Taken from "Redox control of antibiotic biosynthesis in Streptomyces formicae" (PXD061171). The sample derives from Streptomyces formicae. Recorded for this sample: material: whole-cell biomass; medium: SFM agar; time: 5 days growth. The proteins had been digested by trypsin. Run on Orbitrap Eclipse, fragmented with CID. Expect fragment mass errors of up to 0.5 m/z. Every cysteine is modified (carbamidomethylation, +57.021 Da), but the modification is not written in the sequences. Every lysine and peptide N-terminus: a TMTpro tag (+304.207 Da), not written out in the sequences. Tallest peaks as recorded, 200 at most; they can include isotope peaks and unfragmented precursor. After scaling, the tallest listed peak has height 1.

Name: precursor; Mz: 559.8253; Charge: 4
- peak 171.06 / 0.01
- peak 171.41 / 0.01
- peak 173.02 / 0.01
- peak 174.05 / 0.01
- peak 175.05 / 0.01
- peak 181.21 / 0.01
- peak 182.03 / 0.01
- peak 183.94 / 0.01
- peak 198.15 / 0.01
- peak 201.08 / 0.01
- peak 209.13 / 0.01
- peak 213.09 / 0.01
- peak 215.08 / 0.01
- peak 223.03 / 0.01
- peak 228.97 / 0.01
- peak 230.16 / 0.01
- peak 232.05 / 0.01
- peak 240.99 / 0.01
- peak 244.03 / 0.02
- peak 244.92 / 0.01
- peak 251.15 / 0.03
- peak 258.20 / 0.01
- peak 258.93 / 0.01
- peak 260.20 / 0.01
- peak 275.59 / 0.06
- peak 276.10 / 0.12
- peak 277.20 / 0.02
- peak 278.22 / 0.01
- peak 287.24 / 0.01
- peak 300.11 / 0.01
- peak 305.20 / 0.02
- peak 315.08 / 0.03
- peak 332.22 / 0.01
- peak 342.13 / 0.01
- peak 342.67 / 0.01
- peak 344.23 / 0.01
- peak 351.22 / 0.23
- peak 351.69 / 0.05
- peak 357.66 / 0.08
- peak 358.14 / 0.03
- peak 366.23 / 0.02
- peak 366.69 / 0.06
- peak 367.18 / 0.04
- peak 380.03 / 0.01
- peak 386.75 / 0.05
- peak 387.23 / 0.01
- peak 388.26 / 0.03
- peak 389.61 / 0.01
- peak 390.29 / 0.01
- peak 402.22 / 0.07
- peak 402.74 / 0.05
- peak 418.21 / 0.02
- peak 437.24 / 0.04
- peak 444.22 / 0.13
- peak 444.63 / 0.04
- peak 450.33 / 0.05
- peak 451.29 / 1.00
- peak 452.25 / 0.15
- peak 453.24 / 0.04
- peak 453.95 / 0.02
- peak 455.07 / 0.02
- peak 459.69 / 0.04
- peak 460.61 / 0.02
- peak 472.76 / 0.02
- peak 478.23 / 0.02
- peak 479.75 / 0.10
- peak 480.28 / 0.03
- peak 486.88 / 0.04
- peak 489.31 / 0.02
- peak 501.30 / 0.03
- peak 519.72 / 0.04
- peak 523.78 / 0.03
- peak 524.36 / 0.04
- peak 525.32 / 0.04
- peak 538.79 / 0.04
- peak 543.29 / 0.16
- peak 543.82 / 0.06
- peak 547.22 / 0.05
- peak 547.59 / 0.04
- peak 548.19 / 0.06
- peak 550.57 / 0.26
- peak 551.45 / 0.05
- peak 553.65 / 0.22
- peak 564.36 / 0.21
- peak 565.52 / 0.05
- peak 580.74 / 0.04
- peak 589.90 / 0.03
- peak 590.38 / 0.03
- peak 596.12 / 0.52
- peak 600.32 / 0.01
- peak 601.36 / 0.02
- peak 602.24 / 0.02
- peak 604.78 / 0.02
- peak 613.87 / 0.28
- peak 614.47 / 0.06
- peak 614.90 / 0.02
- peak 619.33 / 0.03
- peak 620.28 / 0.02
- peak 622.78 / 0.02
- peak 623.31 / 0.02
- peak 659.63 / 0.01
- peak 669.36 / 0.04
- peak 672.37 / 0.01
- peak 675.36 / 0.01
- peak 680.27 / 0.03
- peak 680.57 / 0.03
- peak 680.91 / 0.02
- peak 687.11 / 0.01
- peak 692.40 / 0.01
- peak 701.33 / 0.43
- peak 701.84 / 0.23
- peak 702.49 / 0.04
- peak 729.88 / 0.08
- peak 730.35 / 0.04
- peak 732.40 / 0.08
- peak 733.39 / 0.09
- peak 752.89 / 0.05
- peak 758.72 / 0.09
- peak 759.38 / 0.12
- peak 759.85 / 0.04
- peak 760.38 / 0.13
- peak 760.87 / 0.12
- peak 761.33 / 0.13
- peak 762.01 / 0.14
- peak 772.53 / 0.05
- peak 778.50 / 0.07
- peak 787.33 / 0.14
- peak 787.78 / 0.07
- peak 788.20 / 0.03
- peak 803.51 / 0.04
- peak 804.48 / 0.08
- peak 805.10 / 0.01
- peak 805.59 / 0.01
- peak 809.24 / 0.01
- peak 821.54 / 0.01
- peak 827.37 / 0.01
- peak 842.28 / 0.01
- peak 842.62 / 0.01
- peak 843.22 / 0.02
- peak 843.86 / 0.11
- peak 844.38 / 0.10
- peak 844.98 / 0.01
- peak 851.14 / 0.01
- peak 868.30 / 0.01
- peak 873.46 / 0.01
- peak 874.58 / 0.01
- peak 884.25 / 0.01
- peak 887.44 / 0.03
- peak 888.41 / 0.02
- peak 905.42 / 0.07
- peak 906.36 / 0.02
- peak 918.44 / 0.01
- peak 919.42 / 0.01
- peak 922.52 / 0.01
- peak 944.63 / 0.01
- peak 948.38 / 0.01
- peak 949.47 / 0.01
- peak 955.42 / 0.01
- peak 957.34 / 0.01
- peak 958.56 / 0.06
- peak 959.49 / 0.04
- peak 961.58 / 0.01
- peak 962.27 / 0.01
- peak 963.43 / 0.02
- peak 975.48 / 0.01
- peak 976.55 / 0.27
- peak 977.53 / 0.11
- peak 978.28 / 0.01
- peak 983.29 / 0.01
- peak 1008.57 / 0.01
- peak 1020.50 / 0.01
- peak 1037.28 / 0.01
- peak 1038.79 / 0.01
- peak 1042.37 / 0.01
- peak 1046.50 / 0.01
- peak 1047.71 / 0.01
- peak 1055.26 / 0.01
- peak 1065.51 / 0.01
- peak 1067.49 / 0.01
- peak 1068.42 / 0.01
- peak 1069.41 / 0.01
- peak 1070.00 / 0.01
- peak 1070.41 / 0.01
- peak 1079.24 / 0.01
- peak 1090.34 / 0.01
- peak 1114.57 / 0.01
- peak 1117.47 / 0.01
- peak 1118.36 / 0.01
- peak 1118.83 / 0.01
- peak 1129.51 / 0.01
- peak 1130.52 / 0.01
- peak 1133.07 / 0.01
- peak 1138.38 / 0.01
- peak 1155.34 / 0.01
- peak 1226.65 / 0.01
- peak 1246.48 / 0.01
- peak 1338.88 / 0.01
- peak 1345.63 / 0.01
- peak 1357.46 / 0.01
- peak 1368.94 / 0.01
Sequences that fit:
  NLSIADQANQVDLVK (confidence 0.98)
Molecular formula: C85[13C]14H168N22[15N]4O31
Calculated monoisotopic mass: 2235.2720 Da
Precursor error: +0.0 ppm
Intensity explained: 33%
Cleavages seen: 8 of 14
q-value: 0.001
Protein's organism: Streptomyces formicae
Observed mass: 2235.272 Da
Stretches of unproven order: N1-S3, D6-Q7, A8-V11
Explained peaks: 451.29 -> y1 +K | 276.10 -> y2²⁺ +V | 778.50 -> y4 +DL | 596.12 -> y8²⁺ | 752.89 -> y11²⁺ +ADQ | 619.33 -> b3 +NLS | 732.40 -> b4 +I | 803.51 -> b5 +A | 523.78 -> b7²⁺ +DQ | 729.88 -> b11²⁺ | 787.33 -> b12²⁺ +D | 760.38 -> y4-H2O | 761.33 -> y4-NH3 | 601.36 -> b3-H2O | 550.57 -> y2 or b8-H2O²⁺ | 843.86 -> b13²⁺ or y13-H2O²⁺ | 452.25 -> y1 13C | 620.28 -> b3 13C